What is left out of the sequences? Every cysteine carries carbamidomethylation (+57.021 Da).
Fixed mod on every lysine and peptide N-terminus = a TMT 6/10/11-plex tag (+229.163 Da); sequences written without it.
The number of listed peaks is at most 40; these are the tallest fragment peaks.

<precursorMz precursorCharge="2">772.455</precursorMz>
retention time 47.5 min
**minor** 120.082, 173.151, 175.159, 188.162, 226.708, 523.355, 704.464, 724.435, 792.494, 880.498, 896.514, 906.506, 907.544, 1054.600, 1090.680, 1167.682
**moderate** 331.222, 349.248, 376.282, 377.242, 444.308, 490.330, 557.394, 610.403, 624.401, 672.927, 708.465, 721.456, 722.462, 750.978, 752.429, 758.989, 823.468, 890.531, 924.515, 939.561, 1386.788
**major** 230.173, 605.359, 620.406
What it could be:
1. FLDFATPFK | firm
PTMs: only the fixed ones; Formula: C71[13C]8H116N12[15N]2O17; Calculated mass: 1542.8852 Da; Explained intensity: 62%; Backbone bonds with an ion: 8 of 8; Observed mass: 1542.895 Da
Ion assignments:
mz,ion
120.082,imm. F
230.173,intact tag
349.248,a1
376.282,y1
377.242,b1
490.330,b2
523.355,y2
605.359,b3
620.406,y3
721.456,y4
724.435,a4
752.429,b4
792.494,y5
823.468,b5
896.514,a6
906.506,b6-H2O
924.515,b6
939.561,y6
1054.600,y7
1167.682,y8

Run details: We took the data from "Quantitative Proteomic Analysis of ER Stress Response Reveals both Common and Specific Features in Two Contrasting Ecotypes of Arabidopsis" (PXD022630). The sample derives from Arabidopsis thaliana. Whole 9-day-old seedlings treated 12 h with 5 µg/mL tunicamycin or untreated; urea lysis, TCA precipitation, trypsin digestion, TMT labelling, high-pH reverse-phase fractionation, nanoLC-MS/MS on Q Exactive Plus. Sample details: material: whole seedlings. The protease used was trypsin. The fragmentation method was HCD.